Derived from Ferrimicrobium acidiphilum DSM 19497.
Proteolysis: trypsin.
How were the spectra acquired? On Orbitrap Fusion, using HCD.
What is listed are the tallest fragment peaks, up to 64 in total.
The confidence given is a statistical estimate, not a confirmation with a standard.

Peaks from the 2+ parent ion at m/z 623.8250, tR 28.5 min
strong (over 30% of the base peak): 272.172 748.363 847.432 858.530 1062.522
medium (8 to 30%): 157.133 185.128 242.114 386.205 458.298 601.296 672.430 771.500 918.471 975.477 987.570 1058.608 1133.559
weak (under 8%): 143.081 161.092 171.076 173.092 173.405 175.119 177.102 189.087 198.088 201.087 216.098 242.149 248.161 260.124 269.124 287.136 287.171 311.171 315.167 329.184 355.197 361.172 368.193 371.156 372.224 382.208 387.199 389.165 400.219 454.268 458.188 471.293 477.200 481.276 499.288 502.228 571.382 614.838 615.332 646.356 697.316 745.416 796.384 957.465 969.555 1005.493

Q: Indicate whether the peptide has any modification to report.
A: Yes. To report: deamidation on N10.

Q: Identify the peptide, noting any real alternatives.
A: LAGSAVFVDN[+0.9840]PR
Probability: 99%

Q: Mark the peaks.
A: 157.133 [a2], 175.119 [y1], 185.128 [b2], 198.088 [internal AGS-H2O], 216.098 [internal AGS], 242.149 [b3], 272.172 [y2], 287.136 [internal AGSA], 311.171 [b4-H2O], 315.167 [internal GSAV], 329.184 [b4], 372.224 [a5], 382.208 [b5-H2O], 387.199 [y3], 400.219 [b5], 471.293 [a6], 477.200 [internal FVDN[+0.9840]], 481.276 [b6-H2O], 499.288 [b6], 502.228 [y4], 601.296 [y5], 646.356 [b7], 748.363 [y6], 847.432 [y7], 918.471 [y8], 957.465 [b10-H2O], 975.477 [b10], 1005.493 [y9], 1062.522 [y10], 1133.559 [y11]

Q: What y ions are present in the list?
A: y1, y2, y3, y4, y5, y6, y7, y8, y9, y10 and y11.

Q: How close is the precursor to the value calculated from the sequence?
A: Referenced to the computed m/z of 623.8250, the error is +0.1 ppm.

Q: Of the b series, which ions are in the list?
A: b2, b3, b4, b5, b6, b7 and b10.